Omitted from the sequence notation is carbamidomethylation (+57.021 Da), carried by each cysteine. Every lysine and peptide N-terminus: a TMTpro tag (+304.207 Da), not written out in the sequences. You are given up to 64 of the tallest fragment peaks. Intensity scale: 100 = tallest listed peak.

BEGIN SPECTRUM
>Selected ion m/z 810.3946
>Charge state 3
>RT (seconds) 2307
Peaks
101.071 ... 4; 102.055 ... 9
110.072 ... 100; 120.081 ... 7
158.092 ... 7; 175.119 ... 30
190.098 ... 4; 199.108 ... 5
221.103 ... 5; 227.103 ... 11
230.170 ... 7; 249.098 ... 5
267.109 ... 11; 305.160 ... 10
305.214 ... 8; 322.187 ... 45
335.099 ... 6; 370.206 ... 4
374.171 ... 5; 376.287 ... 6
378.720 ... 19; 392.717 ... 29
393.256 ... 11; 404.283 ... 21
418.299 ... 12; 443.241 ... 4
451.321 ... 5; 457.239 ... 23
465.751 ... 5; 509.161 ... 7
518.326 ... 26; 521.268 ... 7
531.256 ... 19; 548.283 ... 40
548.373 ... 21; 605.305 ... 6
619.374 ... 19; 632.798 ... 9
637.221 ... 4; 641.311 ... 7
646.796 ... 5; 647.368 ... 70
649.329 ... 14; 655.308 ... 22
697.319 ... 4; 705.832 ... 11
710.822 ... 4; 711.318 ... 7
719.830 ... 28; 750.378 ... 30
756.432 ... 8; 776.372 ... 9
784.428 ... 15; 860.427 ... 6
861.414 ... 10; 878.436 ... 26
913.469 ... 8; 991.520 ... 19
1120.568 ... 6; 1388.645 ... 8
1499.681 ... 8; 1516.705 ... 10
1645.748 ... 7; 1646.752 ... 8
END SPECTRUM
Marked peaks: 175.119 is y1; 322.187 is y2; 548.283 is y4; 649.329 is y5; 750.378 is y6; 878.436 is y7; 991.520 is y8; 1120.568 is y9; 1388.645 is y12; 1516.705 is y13; 1645.748 is y14; 404.283 is b1; 518.326 is b2; 647.368 is b3; 784.428 is b4; 392.717 is b4 2+; 913.469 is b5; 457.239 is b5 2+; 521.268 is b6 2+; 655.308 is b9 2+; 719.830 is b10 2+; 776.372 is b11 2+; 158.092 is y1-NH3; 305.160 is y2-NH3; 531.256 is y4-NH3; 860.427 is y7-H2O; 861.414 is y7-NH3; 1499.681 is y13-NH3; 646.796 is b9-NH3 2+; 710.822 is b10-H2O 2+; 711.318 is b10-NH3 2+; 376.287 is a1; 619.374 is a3; 756.432 is a4; 199.108 is int. TP; 227.103 is int. PE; 249.098 is int. EH-H2O; 267.109 is int. EH; 374.171 is int. PEF; 101.071 is imm(Q); 102.055 is imm(E); 110.072 is imm(H); 120.081 is imm(F); 305.214 is cleaved tag; 1646.752 is y14 isotope
Candidates: {"VNEHEQD(-h2o)GNELQTTPEFR": 0.85}
Precursor error: +1.6 ppm; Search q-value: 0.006; Protein: Protein CUSTOS (CUSTOS, Q96C57); Organism: Homo sapiens; Observed mass: 2428.162 Da

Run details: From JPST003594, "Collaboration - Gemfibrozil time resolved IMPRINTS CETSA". Sample organism: Homo sapiens. Conditions of this sample: strain: PC3; fraction: 17. For digestion, trypsin was used. Fragmentation by HCD; spectra measured on Q Exactive.